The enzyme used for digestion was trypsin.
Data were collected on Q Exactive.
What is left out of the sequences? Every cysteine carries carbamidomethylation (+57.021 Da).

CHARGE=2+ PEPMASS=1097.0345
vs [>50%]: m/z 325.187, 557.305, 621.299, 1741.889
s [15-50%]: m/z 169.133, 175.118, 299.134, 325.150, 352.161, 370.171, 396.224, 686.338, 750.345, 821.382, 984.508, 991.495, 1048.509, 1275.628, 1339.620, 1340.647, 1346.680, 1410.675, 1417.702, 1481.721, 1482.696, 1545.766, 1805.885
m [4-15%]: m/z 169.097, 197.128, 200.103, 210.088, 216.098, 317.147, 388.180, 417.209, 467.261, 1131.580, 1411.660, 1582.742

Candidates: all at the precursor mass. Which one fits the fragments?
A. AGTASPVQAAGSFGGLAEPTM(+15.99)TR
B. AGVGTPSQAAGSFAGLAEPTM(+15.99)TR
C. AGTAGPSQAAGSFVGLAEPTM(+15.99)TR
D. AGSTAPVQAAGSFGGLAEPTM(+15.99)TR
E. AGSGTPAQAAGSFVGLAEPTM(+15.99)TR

D: AGSTAPVQAAGSFGGLAEPTM(+15.99)TR.

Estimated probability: 99%
Identified fragments:
internal AP: 169.097
internal PV-28: 169.133
y1: 175.118
internal PV: 197.128
internal QA: 200.103
b3: 216.098
b4-18: 299.134
b4: 317.147
internal PVQ: 325.187
b5-18: 370.171
b5: 388.180
internal APVQ: 396.224
internal PVQAA: 467.261
y5-64: 557.305
y5: 621.299
y6: 750.345
y7: 821.382
y10-64: 984.508
y9: 991.495
y10: 1048.509
y11-64: 1131.580
y13-64: 1275.628
y13: 1339.620
y14: 1410.675
y15-64: 1417.702
y15: 1481.721
y16-64: 1545.766
y18-64: 1741.889
y18: 1805.885